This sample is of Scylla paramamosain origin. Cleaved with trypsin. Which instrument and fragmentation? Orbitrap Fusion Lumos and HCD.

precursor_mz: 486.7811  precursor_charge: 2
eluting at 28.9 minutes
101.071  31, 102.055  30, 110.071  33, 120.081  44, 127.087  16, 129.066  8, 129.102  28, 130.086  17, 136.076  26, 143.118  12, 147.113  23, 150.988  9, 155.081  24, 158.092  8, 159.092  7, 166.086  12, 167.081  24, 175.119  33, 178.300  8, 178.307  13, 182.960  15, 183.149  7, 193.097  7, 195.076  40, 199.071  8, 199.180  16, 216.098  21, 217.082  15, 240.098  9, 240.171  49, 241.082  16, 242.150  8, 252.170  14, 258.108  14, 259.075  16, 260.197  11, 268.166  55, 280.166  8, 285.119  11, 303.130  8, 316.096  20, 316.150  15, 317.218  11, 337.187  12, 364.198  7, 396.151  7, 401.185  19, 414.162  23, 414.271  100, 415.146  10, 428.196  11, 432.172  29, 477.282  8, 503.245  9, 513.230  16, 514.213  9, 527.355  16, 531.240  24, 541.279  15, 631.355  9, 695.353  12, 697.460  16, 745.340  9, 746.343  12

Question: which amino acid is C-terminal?
It is lysine (K).

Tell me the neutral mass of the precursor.
971.548 Da, i.e. (m/z − 1.00728) × 2.

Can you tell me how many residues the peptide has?
Residues: 9.

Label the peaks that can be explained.
147.113 y1, 260.197 y2, 317.218 y3, 414.271 y4, 527.355 y5, 697.460 y7, 129.102 y1-H2O, 130.086 y1-NH3, 259.075 b2-NH3, 316.096 b3-NH3, 428.196 b4-H2O, 541.279 b5-H2O, 695.353 b7-H2O, 101.071 a1, 268.166 int(IPG)

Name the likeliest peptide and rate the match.
  QM(ox)GIIPGIK - very strong, 99%